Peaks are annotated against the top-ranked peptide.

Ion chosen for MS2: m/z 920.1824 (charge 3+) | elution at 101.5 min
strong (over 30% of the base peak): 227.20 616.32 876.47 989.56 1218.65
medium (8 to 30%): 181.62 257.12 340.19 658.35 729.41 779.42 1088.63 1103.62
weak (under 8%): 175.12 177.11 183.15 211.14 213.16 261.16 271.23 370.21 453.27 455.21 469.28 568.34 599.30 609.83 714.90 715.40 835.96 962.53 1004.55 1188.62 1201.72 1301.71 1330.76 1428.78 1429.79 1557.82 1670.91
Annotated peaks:
175.12  y1
616.32  y5
729.41  y6
876.47  y7
989.56  y8
1088.63  y9
1201.72  y10
1330.76  y11
257.12  b2
370.21  b3
469.28  b4
568.34  b5
1004.55  b9
1103.62  b10
1218.65  b11
609.83  b11++
658.35  b12++
1428.78  b13
714.90  b13++
1557.82  b14
779.42  b14++
1670.91  b15
835.96  b15++
599.30  y5-NH3
183.15  int. PL-CO
211.14  int. PL
213.16  int. LV
261.16  int. LF
340.19  int. PLE
453.27  int. PLEL
455.21  int. DPLE
715.40  b13++ M+1
1429.79  b13 M+1
Peptide: (+57.02)-AQLVVIAHDVDPLELVLFLPALC(+57.02)R (prob. 0.55); else something unlisted (prob. 0.45)
Measured neutral mass: 2757.525 Da

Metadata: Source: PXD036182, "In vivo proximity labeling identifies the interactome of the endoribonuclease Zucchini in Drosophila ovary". The sample analysed here came from Drosophila melanogaster. Experimental condition: material: ovary; genotype: transgenic Zucchini-TurboID; treatment: bait: Zucchini-TurboID; extract: streptavidin-enriched biotinylated peptides. The sample was digested using trypsin. MS/MS on Orbitrap Eclipse, fragmentation by HCD.